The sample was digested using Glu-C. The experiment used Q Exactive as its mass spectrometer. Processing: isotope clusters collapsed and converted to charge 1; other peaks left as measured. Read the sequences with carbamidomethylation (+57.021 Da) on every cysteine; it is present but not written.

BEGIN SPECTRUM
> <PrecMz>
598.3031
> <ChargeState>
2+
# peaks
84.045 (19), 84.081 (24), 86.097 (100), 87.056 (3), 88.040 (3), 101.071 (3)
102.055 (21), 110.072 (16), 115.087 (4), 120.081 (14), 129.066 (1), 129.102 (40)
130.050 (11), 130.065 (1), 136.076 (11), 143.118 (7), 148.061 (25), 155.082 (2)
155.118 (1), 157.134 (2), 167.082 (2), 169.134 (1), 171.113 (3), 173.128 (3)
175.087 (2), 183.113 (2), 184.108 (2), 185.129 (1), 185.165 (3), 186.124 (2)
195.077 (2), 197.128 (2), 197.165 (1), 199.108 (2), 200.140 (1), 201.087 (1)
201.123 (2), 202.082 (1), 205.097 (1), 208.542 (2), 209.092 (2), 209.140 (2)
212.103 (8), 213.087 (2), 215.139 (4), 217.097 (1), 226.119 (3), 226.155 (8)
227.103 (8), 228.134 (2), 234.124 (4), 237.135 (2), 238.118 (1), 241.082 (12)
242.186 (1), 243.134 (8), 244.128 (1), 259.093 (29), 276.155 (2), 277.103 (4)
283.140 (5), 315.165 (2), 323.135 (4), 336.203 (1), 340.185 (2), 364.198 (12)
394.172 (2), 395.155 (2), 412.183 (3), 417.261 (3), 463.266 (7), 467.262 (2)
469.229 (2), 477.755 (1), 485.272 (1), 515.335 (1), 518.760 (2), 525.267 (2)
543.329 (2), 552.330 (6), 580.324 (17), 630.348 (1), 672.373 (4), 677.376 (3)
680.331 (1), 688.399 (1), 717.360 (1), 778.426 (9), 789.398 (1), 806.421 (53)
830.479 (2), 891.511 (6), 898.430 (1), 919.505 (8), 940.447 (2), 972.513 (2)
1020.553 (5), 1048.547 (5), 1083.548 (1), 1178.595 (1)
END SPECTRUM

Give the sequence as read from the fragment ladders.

Precursor neutral mass is 1194.592 Da (m/z 598.3031, charge state 2+).

Reading from the N-terminal end, the b series starts at a proton (1.007):
b 417.261: +416.254 = a gap, left open
b 580.324: +163.063 = Y
b 677.376: +97.052 = P
b 806.421: +129.045 = E
b 919.505: +113.084 = L/I
b 1048.547: +129.042 = E
Taking water and the last b ion from MH+ leaves 129.04 = E

Putting the steps together: [416.254 Da]YPELEE. This is not a full sequence. Any L could be I.

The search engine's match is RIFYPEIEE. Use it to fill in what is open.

416.254 Da is RIF, whose residues add up to 416.254.
Total: 1194.592 Da calculated, 1194.592 Da from the precursor.

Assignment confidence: 99%
Assigned peaks: 84.05 imm E-H2O; 86.10 imm L/I; 102.06 imm E; 120.08 imm F; 130.05 y1-H2O; 136.08 imm Y; 148.06 y1; 199.11 int PE-CO; 209.09 int PE-H2O; 215.14 int EI-CO; 227.10 int PE; 243.13 int EI; 259.09 y2-H2O; 277.10 y2; 340.19 int PEI; 417.26 b3; 469.23 int PEIE; 552.33 a4; 580.32 b4; 677.38 b5; 778.43 a6; 789.40 b6-NH3; 806.42 b6; 891.51 a7; 919.51 b7; 1020.55 a8; 1048.55 b8